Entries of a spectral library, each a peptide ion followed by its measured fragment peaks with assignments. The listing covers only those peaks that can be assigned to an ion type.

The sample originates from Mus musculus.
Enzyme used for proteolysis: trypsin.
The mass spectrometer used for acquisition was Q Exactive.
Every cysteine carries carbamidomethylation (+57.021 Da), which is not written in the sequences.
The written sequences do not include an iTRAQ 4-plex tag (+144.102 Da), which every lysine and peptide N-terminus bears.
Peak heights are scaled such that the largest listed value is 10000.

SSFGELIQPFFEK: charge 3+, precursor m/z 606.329
101.071 | 632 imm Q
102.055 | 198 imm E
120.081 | 1906 imm F
145.109 | 743 tag ion
187.071 | 181 int(GE)
217.134 | 1471 int(PF-CO)
232.141 | 446 b1
242.150 | 386 int(IQ)
245.128 | 919 int(PF)
291.215 | 3418 y1
319.173 | 362 b2
392.197 | 191 int(PFF)
402.247 | 875 y2-H2O
406.228 | 464 y5++
420.258 | 1874 y2
438.248 | 544 a3
448.233 | 201 b3-H2O
461.251 | 749 y6-H2O++
466.242 | 1013 b3
523.263 | 1304 b4
567.326 | 3494 y3
624.311 | 1065 a5
652.306 | 10000 b5
714.395 | 1981 y4
737.396 | 738 a6
747.381 | 204 b6-H2O
765.390 | 6357 b6
811.448 | 5288 y5
850.478 | 166 a7
878.476 | 849 b7
921.494 | 304 y6-H2O
922.479 | 1086 y6-NH3
1006.530 | 236 b8
ID confidence: confident, 99%

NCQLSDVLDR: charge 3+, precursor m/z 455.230
145.108 | 1836 tag ion
158.092 | 1378 y1-NH3
175.119 | 10000 y1
187.108 | 1460 int(DV-CO)
203.067 | 802 int(SD)
215.103 | 837 int(DV)
229.118 | 716 int(LD)
259.152 | 3157 b1
273.119 | 2700 y2-NH3
290.145 | 2039 y2
302.134 | 1212 int(SDV)
386.203 | 1584 y3-NH3
391.188 | 1240 a2
403.229 | 6719 y3
419.183 | 4438 b2
502.298 | 7358 y4
519.247 | 1934 a3
530.214 | 533 b3-NH3
547.242 | 9434 b3
617.325 | 5654 y5
632.332 | 629 a4
660.326 | 1232 b4
686.345 | 690 y6-H2O
704.357 | 6519 y6
817.439 | 715 y7
845.361 | 492 b6-NH3
862.384 | 1022 b6
ID confidence: confident, 99%